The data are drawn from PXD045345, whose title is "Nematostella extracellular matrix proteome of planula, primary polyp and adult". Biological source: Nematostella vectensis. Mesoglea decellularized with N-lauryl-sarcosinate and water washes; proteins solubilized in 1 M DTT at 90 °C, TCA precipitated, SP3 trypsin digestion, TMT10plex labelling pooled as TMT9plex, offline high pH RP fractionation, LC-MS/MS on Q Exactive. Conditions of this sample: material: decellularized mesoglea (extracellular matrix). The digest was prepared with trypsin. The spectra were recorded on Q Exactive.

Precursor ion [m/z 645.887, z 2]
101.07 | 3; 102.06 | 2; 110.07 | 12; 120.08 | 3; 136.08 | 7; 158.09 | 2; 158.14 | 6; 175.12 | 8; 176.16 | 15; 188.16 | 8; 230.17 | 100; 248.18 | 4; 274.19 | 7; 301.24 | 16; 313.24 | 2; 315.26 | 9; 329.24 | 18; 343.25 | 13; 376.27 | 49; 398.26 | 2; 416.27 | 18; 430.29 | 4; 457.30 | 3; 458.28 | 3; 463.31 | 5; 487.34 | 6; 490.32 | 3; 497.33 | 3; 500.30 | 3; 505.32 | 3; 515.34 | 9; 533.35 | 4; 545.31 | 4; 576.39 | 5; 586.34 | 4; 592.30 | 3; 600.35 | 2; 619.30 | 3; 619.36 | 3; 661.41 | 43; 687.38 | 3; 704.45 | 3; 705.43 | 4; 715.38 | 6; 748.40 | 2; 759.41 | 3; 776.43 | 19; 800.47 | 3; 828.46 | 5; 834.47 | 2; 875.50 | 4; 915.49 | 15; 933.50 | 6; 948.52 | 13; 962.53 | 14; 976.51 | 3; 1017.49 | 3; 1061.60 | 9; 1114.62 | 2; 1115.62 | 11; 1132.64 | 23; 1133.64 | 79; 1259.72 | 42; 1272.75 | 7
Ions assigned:
y(1): 376.27
y(2): 463.31
y(3): 576.39
y(4): 705.43
y(6): 948.52
b(1): 343.25
b(2): 458.28
b(3): 586.34
b(4): 715.38
b(5): 828.46
b(6): 915.49
a(1): 315.26
a(2): 430.29
a(4): 687.38
a(5): 800.47
immonium Q: 101.07
immonium E: 102.06
cleaved tag: 230.17
Top hit: (tmt)-LDQELSK(tmt)
Estimated confidence: 75%
Other candidates: (tmt)-LSIEEGGK(tmt) (confidence 15%)
The fragments do not clearly separate these candidates.
Neutral mass: 1289.759 Da